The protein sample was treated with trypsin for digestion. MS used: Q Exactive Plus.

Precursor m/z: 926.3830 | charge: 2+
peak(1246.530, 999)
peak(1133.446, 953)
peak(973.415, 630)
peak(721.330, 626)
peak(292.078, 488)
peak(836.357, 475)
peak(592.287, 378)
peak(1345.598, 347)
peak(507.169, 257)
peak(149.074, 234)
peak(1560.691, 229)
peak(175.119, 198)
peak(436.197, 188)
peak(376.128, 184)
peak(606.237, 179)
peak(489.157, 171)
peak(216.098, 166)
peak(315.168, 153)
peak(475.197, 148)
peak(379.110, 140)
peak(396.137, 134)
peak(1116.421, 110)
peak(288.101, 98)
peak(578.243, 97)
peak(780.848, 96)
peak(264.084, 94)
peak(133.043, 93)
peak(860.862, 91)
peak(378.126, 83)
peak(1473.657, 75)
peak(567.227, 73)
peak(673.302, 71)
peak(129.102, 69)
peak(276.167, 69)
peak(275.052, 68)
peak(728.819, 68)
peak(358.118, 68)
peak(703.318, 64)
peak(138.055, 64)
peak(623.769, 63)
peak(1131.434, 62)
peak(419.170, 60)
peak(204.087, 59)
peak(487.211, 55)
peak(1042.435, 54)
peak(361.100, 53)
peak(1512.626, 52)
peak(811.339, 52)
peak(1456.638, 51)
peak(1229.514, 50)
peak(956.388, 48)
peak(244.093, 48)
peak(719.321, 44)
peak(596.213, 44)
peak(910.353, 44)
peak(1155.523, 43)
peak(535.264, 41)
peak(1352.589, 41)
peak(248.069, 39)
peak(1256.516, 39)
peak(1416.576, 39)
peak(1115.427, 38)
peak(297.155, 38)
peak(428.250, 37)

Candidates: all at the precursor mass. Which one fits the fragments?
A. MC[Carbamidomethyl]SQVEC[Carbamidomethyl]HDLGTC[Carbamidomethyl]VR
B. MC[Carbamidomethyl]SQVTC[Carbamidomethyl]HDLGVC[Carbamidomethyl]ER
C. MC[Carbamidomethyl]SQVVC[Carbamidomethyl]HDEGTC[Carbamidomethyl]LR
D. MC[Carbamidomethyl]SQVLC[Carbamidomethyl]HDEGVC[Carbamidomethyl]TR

MC[Carbamidomethyl]SQVLC[Carbamidomethyl]HDEGVC[Carbamidomethyl]TR (D). The number of matched b and y ions is 15 for A, 13 for B, 13 for C and 26 for D.

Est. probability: 0.99
Matched peaks:
imm C(cam): 133.043
y1: 175.119
int. SQ: 216.098
int. C[Carbamidomethyl]S: 248.069
a2: 264.084
y2: 276.167
b2: 292.078
int. SQV-H2O: 297.155
int. SQV: 315.168
int. C[Carbamidomethyl]SQ-H2O: 358.118
b3-H2O: 361.100
int. C[Carbamidomethyl]SQ: 376.128
b3: 379.110
y3-NH3: 419.170
int. SQVL: 428.250
y3: 436.197
int. C[Carbamidomethyl]SQV: 475.197
y8++: 487.211
b4-H2O: 489.157
b4: 507.169
y4: 535.264
y9++: 567.227
a5: 578.243
y5: 592.287
b5: 606.237
y10++: 623.769
y11++: 673.302
y6-H2O: 703.318
b6: 719.321
y6: 721.330
y12-NH3++: 728.819
y13++: 780.848
y7: 836.357
y14++: 860.862
y8-NH3: 956.388
y8: 973.415
y9-H2O: 1115.427
y9-NH3: 1116.421
b9: 1131.434
y9: 1133.446
y10-NH3: 1229.514
y10: 1246.530
y11: 1345.598
b12: 1416.576
y12-NH3: 1456.638
y12: 1473.657
y13: 1560.691